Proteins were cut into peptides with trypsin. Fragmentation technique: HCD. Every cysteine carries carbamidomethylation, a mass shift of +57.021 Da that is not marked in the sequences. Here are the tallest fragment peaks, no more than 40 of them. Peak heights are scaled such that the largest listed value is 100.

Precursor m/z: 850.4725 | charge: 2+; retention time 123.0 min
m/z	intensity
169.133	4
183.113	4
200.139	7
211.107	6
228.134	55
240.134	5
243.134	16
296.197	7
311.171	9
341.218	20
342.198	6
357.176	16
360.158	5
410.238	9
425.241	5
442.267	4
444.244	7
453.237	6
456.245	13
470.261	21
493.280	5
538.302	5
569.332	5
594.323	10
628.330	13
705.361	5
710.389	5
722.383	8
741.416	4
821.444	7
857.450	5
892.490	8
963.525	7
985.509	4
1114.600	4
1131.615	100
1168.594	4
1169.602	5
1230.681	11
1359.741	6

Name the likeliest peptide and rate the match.
LNIEVPAAAVQTAFQK
Reliability: secure, 99%

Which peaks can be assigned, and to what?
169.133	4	?
183.113	4	?
200.139	7	a2
211.107	6	b2-17
228.134	55	b2
240.134	5	int(PAA)
243.134	16	int(IE)
296.197	7	?
311.171	9	int(PAAA)
341.218	20	b3
342.198	6	?
357.176	16	int(NIE)
360.158	5	?
410.238	9	int(PAAAV)
425.241	5	?
442.267	4	a4
444.244	7	?
453.237	6	b4-17
456.245	13	int(NIEV)
470.261	21	b4
493.280	5	y4
538.302	5	int(PAAAVQ)
569.332	5	b5
594.323	10	y5
628.330	13	?
705.361	5	y6-17
710.389	5	?
722.383	8	y6
741.416	4	?
821.444	7	y7
857.450	5	?
892.490	8	y8
963.525	7	y9
985.509	4	?
1114.600	4	y11-17
1131.615	100	y11
1168.594	4	?
1169.602	5	?
1230.681	11	y12
1359.741	6	?
Apparently also in the isolation window: LMDAVTYYLPSPAEK, 2+, precursor 849.43. Ions: 360.16 b3 | 444.24 y4 | 628.33 y6 | 741.42 y7 | 1168.59 y10